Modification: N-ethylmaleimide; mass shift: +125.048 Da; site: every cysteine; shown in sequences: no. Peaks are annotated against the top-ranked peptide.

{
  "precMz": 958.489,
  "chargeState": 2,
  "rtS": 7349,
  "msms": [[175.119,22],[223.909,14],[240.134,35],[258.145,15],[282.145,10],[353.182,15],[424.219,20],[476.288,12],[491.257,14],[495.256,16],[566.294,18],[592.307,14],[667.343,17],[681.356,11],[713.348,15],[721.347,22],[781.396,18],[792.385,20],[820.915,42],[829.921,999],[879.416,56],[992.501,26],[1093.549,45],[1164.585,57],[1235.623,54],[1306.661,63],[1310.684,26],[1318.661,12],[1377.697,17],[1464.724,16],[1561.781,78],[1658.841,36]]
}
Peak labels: 175.119 = y1 +R | 491.257 = y5 | 721.347 = y7 +TE | 792.385 = y8 +A | 879.416 = y9 +S | 992.501 = y10 +L | 1093.549 = y11 +T | 1164.585 = y12 +A | 1235.623 = y13 +A | 1306.661 = y14 +A | 1377.697 = y15 +A | 1464.724 = y16 +S | 1561.781 = y17 +P | 781.396 = y17++ | 1658.841 = y18 +P | 829.921 = y18++ | 258.145 = b3 +GSI | 681.356 = b8 | 820.915 = y18-H2O++ | 240.134 = b3-H2O | 592.307 = b7-H2O | 282.145 = internal PPS | 353.182 = internal PPSA | 424.219 = internal PPSAA | 495.256 = internal PPSAAA
Best match: GSIPPSAAAATLSATETSAGR
Estimated confidence: 99%
Molecular formula: C79H134N24O31 | Intensity explained: 94% | Bond coverage: 14 of 20 | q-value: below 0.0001 | Protein match: Zinc finger FYVE domain-containing protein (Sara, Q960V6) | Species: Drosophila melanogaster | Precursor neutral mass: 1914.963 Da

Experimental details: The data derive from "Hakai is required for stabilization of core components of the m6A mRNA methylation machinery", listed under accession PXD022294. The sample is from Drosophila melanogaster. The sample: strain: S2R+; material: cells; genotype: control knockdown (lacZ dsRNA). For digestion, trypsin was used. Data were collected with HCD fragmentation on Q Exactive Plus.